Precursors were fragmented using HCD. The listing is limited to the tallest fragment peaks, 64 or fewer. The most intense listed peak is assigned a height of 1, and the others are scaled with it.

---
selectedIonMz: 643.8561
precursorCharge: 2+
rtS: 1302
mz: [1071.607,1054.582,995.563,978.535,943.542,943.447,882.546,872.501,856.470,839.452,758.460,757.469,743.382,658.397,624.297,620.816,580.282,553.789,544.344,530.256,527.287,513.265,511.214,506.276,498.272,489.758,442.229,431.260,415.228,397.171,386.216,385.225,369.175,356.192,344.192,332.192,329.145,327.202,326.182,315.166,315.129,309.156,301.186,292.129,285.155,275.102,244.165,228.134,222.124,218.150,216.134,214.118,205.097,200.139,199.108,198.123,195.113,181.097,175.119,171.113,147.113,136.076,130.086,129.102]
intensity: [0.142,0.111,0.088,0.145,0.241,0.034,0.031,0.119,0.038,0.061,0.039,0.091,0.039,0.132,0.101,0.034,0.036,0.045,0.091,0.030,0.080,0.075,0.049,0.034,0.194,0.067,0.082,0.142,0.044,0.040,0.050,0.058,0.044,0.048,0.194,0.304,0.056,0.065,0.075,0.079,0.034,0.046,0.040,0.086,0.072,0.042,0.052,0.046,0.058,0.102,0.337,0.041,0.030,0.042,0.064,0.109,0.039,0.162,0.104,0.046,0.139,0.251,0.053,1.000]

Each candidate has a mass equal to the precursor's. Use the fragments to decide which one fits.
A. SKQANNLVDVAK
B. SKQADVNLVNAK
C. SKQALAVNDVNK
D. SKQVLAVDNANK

B, i.e. SKQADVNLVNAK. In terms of matched b and y ions, the counts are 6 for A, 10 for B, 5 for C and 4 for D.

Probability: 0.99
Fragment ions: 129.102 is y(1)-18 | 216.134 is b(2) | 332.192 is y(3) | 344.192 is b(3) | 431.260 is y(4) | 147.113 is y(1) | 198.123 is b(2)-18 | 218.150 is y(2) | 544.344 is y(5) | 442.229 is int. DVNL | 527.287 is y(10)-18^2 | 315.166 is b(6)^2 | 326.182 is b(3)-18 | 285.155 is int. VNA | 327.202 is int. VNL | 199.108 is b(2)-17 | 329.145 is int. DVN | 130.086 is y(1)-17 | 415.228 is b(4) | 200.139 is y(2)-18 | 315.129 is int. QAD | 530.256 is b(5)